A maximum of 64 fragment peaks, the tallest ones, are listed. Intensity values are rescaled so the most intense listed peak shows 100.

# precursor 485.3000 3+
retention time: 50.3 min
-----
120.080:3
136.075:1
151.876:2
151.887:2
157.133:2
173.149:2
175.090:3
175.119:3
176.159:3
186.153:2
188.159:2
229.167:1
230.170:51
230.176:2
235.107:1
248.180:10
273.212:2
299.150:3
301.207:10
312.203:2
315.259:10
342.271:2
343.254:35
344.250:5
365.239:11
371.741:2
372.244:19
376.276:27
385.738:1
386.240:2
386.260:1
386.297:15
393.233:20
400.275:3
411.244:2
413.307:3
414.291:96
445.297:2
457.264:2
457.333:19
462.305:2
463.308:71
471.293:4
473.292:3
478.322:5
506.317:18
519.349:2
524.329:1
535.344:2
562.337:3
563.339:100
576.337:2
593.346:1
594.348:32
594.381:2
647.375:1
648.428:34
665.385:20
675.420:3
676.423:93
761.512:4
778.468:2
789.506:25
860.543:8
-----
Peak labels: 376.28 y1 +K[TMT6plex], 463.31 y2 +S, 594.35 y3 +M, 665.39 y4 +A, 778.47 y5 +L, 393.23 b1 +[TMT6plex]-Y, 506.32 b2 +L, 563.34 b3 +G, 676.42 b4 +L, 789.51 b5 +L, 860.54 b6 +A, 445.30 y2-H2O, 576.34 y3-H2O, 647.38 y4-H2O, 365.24 a1, 478.32 a2, 535.34 a3, 648.43 a4, 761.51 a5, 136.08 Imm-Y, 230.17 intact tag
Peptide: [TMT6plex]-YLGLLAMSK[TMT6plex]
ID confidence: high
PTMs: a TMT 6/10/11-plex tag on the N-terminus and a TMT 6/10/11-plex tag on K9
Molecular formula: C62[13C]8H118N12[15N]2O16S
Precursor mass error: +0.1 ppm
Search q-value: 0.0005
Source protein: AP-3 complex subunit delta-1 (Ap3d1, F7F0K5)
Species: Rattus norvegicus
Observed mass: 1452.878 Da
Order not shown by the fragments: none

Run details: This sample is of Rattus norvegicus origin. Conditions of this sample: material: whole brain. The digesting enzyme was trypsin. Spectra from Orbitrap Fusion, fragmentation method HCD.